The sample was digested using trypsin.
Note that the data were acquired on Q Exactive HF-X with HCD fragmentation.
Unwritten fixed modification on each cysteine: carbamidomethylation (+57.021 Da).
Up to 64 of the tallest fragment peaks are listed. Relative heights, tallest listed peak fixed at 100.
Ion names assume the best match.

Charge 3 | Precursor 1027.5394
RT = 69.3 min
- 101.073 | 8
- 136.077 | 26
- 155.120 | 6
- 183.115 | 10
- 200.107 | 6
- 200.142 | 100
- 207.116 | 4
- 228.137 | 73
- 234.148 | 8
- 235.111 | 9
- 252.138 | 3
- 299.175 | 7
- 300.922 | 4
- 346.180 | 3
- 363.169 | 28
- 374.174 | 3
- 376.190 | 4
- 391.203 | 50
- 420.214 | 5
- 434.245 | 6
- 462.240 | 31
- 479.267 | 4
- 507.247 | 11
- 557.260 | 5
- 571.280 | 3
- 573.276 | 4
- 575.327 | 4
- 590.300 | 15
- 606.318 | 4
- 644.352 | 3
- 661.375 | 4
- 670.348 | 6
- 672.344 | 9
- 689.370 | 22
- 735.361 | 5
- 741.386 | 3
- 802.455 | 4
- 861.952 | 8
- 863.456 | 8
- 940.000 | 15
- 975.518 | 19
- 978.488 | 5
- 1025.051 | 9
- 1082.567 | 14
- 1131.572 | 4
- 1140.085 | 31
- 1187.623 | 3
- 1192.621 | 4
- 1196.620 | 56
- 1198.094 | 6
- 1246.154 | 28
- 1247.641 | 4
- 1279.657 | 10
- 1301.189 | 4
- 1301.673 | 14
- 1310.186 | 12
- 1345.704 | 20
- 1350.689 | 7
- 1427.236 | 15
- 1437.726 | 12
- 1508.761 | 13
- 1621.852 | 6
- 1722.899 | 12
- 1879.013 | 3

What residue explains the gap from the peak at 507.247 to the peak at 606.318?
Here the gap is 99.071, a match for valine (V) with its residue mass of 99.068.

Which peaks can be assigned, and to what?
234.148 is y2+ +SK, 420.214 is y4+ +GE, 507.247 is y5+ +S, 606.318 is y6+ +V, 735.361 is y7+ +E, 863.456 is y8+ +K, 978.488 is y9+ +D, 1192.621 is y11+ +TL, 1279.657 is y12+ +S, 1350.689 is y13+ +A, 1437.726 is y14+ +S, 1508.761 is y15+ +A, 1621.852 is y16+ +L, 1722.899 is y17+ +T, 861.952 is y17++, 940.000 is y19++ +GV, 975.518 is y20++ +A, 1025.051 is y21++ +V, 1082.567 is y22++ +D, 1140.085 is y23++ +D, 1196.620 is y24++ +I, 1246.154 is y25++ +V, 1310.186 is y26++ +Q, 1345.704 is y27++ +A, 1427.236 is y28++ +Y, 228.137 is b2+ +NI, 391.203 is b3+ +Y, 462.240 is b4+ +A, 590.300 is b5+ +Q, 689.370 is b6+ +V, 802.455 is b7+ +I, 1131.572 is b10+ +DDV, 1187.623 is y24-H2O++, 1301.189 is y26-H2O++, 1301.673 is y26-NH3++, 374.174 is b3-NH3+, 573.276 is b5-NH3+, 672.344 is b6-NH3+, 200.142 is a2+, 434.245 is a4+, 661.375 is a6+, 200.107 is int. AQ, 207.116 is int. YA-CO, 235.111 is int. YA, 299.175 is int. AQV, 363.169 is int. YAQ, 101.073 is imm(Q), 136.077 is imm(Y)

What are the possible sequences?
- NIYAQVIDDVAGVTLASASTLDKEVSGESK (99%)

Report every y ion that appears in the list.
y2, y4, y5, y6, y7, y8, y9, y11, y12, y13, y14, y15, y16, y17, y19, y20, y21, y22, y23, y24, y25, y26, y27 and y28.

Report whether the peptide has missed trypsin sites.
1 (after K23).